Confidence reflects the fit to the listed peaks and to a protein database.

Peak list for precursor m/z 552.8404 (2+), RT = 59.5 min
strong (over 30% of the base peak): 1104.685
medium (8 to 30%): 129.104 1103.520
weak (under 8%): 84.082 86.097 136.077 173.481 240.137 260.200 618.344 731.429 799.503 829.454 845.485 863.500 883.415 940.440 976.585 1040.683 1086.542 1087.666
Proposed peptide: KLTIM(ox)LEKL (prob. 65%); or KIIAYQQKL (prob. 25%)
The fragments do not clearly separate these candidates.
Observed mass: 1103.666 Da
Annotation, assuming the first: 84.082 = K-NH3 immonium | 86.097 = L/I immonium | 260.200 = y2 | 845.485 = b7 | 863.500 = y7 | 976.585 = y8

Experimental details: This sample is of Homo sapiens origin. The study characterises the HLA class I immunopeptidome of an Ewing sarcoma cell line expressing HLA-A*02:01 to find presented epitopes of the tumour-associated antigen LOXHD1. Cells were analysed before and after interferon gamma exposure, and the eluted peptides were fractionated into pools before LC-MS. Recorded for this sample: run type: fraction series; strain: SK-N-MC expressing HLA-A*02:01; material: cells; health: Ewing sarcoma; treatment: untreated; extract: HLA class I peptides (bb7.2 immunoprecipitation); fraction: 9. Prep note: protease digestion skipped. The mass spectrometer was Orbitrap Fusion.